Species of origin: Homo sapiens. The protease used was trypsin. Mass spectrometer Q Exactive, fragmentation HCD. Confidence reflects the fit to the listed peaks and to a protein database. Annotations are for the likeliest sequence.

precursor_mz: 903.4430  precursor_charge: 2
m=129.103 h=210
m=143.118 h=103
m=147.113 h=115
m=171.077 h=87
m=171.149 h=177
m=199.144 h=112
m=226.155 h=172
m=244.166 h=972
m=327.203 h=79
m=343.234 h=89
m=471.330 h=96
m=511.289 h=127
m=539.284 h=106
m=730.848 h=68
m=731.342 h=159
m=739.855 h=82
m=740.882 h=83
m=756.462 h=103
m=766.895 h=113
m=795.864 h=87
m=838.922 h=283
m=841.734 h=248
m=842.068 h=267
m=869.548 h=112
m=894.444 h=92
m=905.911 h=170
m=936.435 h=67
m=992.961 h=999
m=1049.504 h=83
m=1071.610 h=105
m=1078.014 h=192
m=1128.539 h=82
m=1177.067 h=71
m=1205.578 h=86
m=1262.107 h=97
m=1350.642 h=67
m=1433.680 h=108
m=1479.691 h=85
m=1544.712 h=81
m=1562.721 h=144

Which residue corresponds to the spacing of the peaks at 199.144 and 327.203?
Delta = 128.059; match: glutamine (Q) (residue mass 128.059).

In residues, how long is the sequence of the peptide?
A total of 14 residues.

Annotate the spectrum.
147.113 = y1 +K | 244.166 = y2 +P | 343.234 = y3 +V | 471.330 = y4 +K | 756.462 = y7 +GLD | 869.548 = y8 +L | 1071.610 = y10 +SD | 1479.691 = y11 +C[+305.0682] | 199.144 = b2 +VV | 327.203 = b3 +Q | 1562.721 = b12 | 129.103 = y1-H2O | 226.155 = y2-H2O | 731.342 = y11-H2O++ | 795.864 = y12-NH3++ | 1544.712 = b12-H2O | 171.149 = a2 | 894.444 = p-H2O++

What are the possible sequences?
VVQC[+305.0682]SDLGLDKVPK [probable, 90%]

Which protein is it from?
Decorin (DCN, P07585), residues 64 to 77.

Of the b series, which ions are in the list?
b2, b3 and b12.

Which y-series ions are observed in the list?
y1, y2, y3, y4, y7, y8, y10 and y11.